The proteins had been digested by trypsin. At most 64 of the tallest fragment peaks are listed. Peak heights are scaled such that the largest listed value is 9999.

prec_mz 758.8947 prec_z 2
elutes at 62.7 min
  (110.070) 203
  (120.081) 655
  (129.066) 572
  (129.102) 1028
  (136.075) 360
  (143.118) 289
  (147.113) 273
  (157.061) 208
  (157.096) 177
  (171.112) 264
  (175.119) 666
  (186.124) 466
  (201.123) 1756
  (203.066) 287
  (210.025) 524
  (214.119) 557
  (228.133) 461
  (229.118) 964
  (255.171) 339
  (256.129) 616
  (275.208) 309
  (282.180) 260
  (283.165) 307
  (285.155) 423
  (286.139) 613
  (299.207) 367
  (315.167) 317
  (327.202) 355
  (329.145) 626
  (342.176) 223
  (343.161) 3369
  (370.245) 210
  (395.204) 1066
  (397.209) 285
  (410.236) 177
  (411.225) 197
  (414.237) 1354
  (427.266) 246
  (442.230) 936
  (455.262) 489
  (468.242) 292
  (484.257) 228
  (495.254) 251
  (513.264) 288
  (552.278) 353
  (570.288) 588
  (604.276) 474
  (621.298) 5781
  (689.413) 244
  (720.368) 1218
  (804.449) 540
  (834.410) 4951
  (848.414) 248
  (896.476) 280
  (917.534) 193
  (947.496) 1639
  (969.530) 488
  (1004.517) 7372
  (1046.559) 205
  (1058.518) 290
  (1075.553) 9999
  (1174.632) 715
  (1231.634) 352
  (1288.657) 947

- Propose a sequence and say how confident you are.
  {"DLGGVAGINVPEGYR": "very strong"}

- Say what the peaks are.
  m/z 129.066: internal AG
m/z 129.102: internal GV-CO
m/z 136.075: immonium Y
m/z 143.118: internal LG-CO
m/z 157.096: internal GV
m/z 171.112: internal LG
m/z 175.119: y1
m/z 186.124: internal NV-CO
m/z 201.123: a2
m/z 214.119: internal NV
m/z 228.133: internal IN
m/z 229.118: b2
m/z 285.155: internal GIN
m/z 286.139: b3
m/z 315.167: a4
m/z 327.202: internal INV
m/z 343.161: b4
m/z 395.204: y3
m/z 414.237: a5
m/z 442.230: b5
m/z 495.254: b6-H2O
m/z 513.264: b6
m/z 552.278: b7-H2O
m/z 570.288: b7
m/z 604.276: y5-NH3
m/z 621.298: y5
m/z 720.368: y6
m/z 834.410: y7
m/z 896.476: b10
m/z 947.496: y8
m/z 1004.517: y9
m/z 1058.518: y10-NH3
m/z 1075.553: y10
m/z 1174.632: y11
m/z 1231.634: y12
m/z 1288.657: y13

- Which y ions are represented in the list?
  y1, y3, y5, y6, y7, y8, y9, y10, y11, y12 and y13.